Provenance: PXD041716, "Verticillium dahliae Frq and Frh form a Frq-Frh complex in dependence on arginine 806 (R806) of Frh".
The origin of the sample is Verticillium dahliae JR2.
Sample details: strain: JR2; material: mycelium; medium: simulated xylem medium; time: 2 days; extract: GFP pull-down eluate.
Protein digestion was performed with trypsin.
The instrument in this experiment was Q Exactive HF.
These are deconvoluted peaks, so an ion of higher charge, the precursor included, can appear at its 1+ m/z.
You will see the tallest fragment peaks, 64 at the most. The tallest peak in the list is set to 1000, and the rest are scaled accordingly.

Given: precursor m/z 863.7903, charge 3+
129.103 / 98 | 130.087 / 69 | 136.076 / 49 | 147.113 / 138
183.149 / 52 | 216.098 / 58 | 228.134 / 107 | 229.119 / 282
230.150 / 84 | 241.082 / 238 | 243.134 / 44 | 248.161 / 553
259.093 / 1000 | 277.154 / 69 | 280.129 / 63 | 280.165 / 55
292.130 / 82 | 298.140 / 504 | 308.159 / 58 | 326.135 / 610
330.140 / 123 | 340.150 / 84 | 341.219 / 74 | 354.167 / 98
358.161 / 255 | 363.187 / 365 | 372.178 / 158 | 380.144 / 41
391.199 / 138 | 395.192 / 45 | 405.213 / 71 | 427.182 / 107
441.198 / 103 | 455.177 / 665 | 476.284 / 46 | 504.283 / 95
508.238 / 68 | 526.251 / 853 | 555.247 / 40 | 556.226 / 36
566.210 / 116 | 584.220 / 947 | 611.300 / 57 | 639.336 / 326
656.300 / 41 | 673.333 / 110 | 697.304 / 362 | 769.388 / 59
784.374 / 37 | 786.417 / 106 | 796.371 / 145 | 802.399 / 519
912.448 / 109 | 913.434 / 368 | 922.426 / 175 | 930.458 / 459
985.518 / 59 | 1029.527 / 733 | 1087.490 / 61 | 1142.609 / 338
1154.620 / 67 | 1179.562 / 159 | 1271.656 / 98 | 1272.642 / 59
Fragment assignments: {"y1": 147.11, "y8": 922.43, "y11": 1179.56, "b2": 216.10, "b3": 330.14, "b6": 673.33, "b7": 786.42, "y1-H2O": 129.10, "y1-NH3": 130.09, "y3-H2O": 405.21, "b6-NH3": 656.30, "b7-NH3": 769.39}
Possible identities:
* [+57.0215]-TGNPVFLPISTLLGSIGNQEAFEK [0.35]